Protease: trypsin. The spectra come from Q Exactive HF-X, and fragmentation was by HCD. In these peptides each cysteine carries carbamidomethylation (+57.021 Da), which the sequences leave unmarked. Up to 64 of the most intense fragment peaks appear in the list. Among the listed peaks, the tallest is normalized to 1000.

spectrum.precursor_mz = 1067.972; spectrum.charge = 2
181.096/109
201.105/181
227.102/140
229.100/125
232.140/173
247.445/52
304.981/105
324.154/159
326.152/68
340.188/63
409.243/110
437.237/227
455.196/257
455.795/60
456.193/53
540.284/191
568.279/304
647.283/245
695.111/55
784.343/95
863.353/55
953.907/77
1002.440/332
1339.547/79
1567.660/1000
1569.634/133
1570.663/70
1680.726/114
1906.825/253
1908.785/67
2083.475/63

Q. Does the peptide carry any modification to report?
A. No, there is none to report.

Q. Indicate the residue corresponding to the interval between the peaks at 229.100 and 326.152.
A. Gap: 97.052 | Match: proline (P) | Residue mass: 97.053

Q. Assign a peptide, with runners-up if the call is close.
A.
* MPPEIPMNNFTTDWNDGR (confidence 0.99)

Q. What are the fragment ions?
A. 232.140 y2 +GR; 647.283 y5 +WND; 863.353 y7 +TD; 1339.547 y11; 1567.660 y13 +PM; 784.343 y13++; 1680.726 y14 +I; 1906.825 y16 +PE; 953.907 y16++; 1002.440 y17++ +P; 229.100 b2 +MP; 326.152 b3 +P; 455.196 b4 +E; 568.279 b5 +I; 201.105 a2; 540.284 a5; 227.102 int. PE; 324.154 int. PPE; 340.188 int. PEI; 437.237 int. PPEI

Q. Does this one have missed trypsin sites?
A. It has none.

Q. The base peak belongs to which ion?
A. m/z 1567.660 corresponds to y13, i.e. the last 13 residues (PMNNFTTDWNDGR), charge 1+.